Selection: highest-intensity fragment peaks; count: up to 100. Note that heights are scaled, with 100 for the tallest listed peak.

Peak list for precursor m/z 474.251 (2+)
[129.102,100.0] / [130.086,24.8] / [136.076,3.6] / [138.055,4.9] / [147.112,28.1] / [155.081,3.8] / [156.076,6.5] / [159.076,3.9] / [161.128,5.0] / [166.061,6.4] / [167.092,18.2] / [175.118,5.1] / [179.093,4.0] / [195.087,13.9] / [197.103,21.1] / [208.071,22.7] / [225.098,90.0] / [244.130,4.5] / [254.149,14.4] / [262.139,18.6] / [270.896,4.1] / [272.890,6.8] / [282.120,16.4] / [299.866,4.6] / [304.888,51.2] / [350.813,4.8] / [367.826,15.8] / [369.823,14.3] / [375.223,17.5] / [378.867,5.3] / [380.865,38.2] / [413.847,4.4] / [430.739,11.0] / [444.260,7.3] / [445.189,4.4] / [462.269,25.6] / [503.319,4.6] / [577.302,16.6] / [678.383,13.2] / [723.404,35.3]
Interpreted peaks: y1-H2O at 129.102; y1-NH3 at 130.086; immonium Y at 136.076; y1 at 147.112; a2 at 197.103; b2 at 225.098; y2-H2O at 244.130; y2 at 262.139; b3 at 282.120; y3 at 375.223; y7++ at 430.739; internal GYKL at 462.269; y4 at 503.319; y6 at 723.404
Candidates, best first:
1. SHGYKLDK | 99%
Molecular formula: C42H66N12O13
Theoretical neutral mass: 946.4872 Da
Share of listed intensity explained: 57%
Bonds covered: 7 of 7
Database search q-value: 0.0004
Observed mass: 946.487 Da
Residues whose order the peaks leave open: none

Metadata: Derived from Arabidopsis thaliana. The study looks for proteins that interact with the cellulose synthase complex in Arabidopsis. It uses GFP-Trap co-immunoprecipitation from seedlings expressing YFP-CESA6 as bait, with a plasma membrane marker, LTi6b-GFP, as the control, followed by LC-MS/MS. The sample: material: seedlings; genotype: expressing LTi6b-GFP; treatment: control bait LTi6b-GFP; time: 10 days old; extract: GFP-Trap immunoprecipitation, on-bead trypsin digest. Enzyme used for proteolysis: trypsin. Setup: Q Exactive, HCD.